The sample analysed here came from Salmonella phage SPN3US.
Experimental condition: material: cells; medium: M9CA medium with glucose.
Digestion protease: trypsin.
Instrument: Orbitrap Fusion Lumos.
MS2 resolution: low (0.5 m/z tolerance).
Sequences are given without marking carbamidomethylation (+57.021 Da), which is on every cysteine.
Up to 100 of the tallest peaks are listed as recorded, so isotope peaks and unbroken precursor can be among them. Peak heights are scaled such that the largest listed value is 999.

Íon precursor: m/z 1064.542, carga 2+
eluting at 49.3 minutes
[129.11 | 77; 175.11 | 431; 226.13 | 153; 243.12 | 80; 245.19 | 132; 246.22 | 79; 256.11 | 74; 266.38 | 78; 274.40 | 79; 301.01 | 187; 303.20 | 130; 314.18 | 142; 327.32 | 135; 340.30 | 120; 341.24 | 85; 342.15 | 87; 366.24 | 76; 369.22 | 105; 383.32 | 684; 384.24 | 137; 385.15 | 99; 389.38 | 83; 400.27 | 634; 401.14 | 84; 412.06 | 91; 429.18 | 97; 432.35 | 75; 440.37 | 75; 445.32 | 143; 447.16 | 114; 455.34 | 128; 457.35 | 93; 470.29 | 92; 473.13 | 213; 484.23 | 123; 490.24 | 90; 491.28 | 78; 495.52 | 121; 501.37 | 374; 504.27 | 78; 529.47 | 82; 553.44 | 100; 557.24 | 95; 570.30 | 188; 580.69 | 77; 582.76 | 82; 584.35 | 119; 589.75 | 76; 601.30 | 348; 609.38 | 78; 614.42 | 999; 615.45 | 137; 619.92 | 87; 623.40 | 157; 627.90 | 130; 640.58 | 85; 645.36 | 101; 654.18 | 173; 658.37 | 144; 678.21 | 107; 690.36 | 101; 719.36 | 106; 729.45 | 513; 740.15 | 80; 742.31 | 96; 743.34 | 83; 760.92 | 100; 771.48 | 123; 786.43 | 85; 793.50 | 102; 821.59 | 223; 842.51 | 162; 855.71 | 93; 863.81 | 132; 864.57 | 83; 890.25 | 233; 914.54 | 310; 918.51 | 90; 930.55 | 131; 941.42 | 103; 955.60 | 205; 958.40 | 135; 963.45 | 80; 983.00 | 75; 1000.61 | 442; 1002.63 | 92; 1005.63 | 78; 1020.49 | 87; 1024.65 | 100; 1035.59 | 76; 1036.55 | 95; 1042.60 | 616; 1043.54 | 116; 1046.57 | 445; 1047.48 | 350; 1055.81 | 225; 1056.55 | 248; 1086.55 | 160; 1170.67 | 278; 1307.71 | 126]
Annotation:
175.11  y1
303.20  y2
400.27  y3
401.14  y3 isotope
445.32  a5
455.34  b5-H2O
473.13  b5
501.37  y4
584.35  b6-NH3
601.30  b6
614.42  y5
615.45  y5 isotope
658.37  b7
729.45  y6
793.50  a8
842.51  y7
914.54  y16^2+
941.42  b9-NH3
955.60  y8
958.40  b9
1000.61  y18^2+
1024.65  y9-H2O
1042.60  y9
1043.54  y9 isotope
1055.81  precursor-H2O^2+
1086.55  b10
1170.67  y10
1307.71  y11
Sequence: KGDTAQGYHQSLIDITPQR (prob. 99%)
Calculated mass: 2127.0709 Da; Share of listed intensity explained: 46%; Bond coverage: 16 of 18; Measured neutral mass: 2127.069 Da; Order not shown by the fragments: G2-D3, T4-A5